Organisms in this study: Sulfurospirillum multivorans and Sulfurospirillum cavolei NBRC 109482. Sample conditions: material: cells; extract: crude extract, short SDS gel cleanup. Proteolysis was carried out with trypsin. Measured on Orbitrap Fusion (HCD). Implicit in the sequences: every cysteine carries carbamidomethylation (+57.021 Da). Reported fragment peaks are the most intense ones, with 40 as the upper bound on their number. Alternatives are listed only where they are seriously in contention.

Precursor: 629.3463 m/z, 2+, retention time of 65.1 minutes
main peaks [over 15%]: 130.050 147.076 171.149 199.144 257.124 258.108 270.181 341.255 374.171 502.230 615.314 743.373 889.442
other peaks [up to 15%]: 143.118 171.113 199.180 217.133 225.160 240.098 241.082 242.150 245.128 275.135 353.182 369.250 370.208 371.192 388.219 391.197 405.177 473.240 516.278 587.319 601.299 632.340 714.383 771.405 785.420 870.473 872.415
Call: VVAVPFEQLQQ (99%)
Calculated mass: 1256.6765 Da
Precursor error: +1.2 ppm
Intensity explained: 90%
Bonds covered: 7 of 10
Protein: Small ribosomal subunit protein bS18 (rpsR, A0AA86DXT0)
Organism: Sulfurospirillum multivorans
Measured neutral mass: 1256.678 Da
Fragment assignments: b3 at 270.181, b2 at 199.144, y1 at 147.076, int PFEQ at 502.230, int PFEQL at 615.314, a2 at 171.149, y7 at 889.442, y2-NH3 at 258.108, int PFE at 374.171, y1-NH3 at 130.050, int PFEQLQ at 743.373, y2-H2O at 257.124, a4 at 341.255, b4 at 369.250, int PF at 245.128, y2 at 275.135, int QL at 242.150, int VA-CO at 143.118, y7-NH3 at 872.415, int PF-CO at 217.133, y3-NH3 at 371.192, b8 at 870.473, y3-H2O at 370.208, int FEQ at 405.177, y4 at 516.278, y3 at 388.219, int VA at 171.113, int VPFE at 473.240